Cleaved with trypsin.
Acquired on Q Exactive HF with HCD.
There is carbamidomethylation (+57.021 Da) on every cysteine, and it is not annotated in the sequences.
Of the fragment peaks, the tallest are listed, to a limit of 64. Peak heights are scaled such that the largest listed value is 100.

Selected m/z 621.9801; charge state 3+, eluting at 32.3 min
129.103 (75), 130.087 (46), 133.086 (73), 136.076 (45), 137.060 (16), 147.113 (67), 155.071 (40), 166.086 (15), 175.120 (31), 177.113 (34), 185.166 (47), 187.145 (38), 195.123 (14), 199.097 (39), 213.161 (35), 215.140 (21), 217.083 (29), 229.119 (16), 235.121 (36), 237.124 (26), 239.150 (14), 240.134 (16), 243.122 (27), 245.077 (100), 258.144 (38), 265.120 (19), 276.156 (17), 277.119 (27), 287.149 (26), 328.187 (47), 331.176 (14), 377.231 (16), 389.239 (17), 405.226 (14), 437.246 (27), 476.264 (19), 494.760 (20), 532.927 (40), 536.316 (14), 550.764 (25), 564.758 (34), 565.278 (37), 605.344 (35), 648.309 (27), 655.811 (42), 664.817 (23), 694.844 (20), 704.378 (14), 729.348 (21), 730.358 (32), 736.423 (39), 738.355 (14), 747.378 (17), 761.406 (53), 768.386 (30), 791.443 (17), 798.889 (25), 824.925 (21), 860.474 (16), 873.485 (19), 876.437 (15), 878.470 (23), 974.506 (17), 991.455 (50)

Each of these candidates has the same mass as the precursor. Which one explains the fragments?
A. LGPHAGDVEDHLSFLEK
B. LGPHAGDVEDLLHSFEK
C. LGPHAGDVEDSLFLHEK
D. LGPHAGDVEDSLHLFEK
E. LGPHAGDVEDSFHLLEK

It is A, LGPHAGDVEDHLSFLEK.

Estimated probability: 0.99
What each peak is:
129.10 y(1)-H2O
130.09 y(1)-NH3
147.11 y(1)
195.12 y(3)^2
258.14 y(2)-H2O
276.16 y(2)
377.23 a(4)
389.24 y(3)
405.23 b(4)
437.25 y(7)^2
476.26 b(5)
494.76 y(8)^2
532.93 y(14)^3
536.32 y(4)
550.76 y(9)-NH3^2
564.76 b(11)^2
565.28 y(15)^3
648.31 b(7)
655.81 b(13)-H2O^2
664.82 b(13)^2
694.84 y(12)^2
729.35 b(14)-H2O^2
730.36 y(13)^2
736.42 y(6)
738.36 b(14)^2
747.38 b(8)
798.89 y(14)^2
873.49 y(7)
991.46 b(10)